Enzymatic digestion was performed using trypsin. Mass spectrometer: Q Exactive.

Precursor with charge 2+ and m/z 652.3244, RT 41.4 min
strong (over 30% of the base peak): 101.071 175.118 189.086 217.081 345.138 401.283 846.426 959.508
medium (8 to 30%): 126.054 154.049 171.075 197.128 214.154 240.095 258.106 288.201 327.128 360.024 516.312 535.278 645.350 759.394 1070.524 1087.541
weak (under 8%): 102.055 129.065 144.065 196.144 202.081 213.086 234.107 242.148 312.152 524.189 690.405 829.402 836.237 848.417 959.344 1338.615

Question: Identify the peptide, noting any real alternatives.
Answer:
#1 SEQLSNEDLIR (firm)

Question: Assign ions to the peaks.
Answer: [(175.118, "y1 +R"), (288.201, "y2 +I"), (401.283, "y3 +L"), (516.312, "y4 +D"), (645.350, "y5 +E"), (759.394, "y6 +N"), (846.426, "y7 +S"), (959.508, "y8 +L"), (217.081, "b2 +SE"), (345.138, "b3 +Q"), (829.402, "y7-NH3"), (535.278, "y9-H2O^2"), (327.128, "b3-H2O"), (189.086, "a2"), (202.081, "internal-SN"), (214.154, "internal-QL-CO"), (240.095, "internal-EQ-H2O"), (242.148, "internal-QL"), (258.106, "internal-EQ"), (101.071, "imm Q"), (102.055, "imm E")]

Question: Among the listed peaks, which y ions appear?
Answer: y1, y2, y3, y4, y5, y6, y7 and y8.

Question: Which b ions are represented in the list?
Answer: b2 and b3.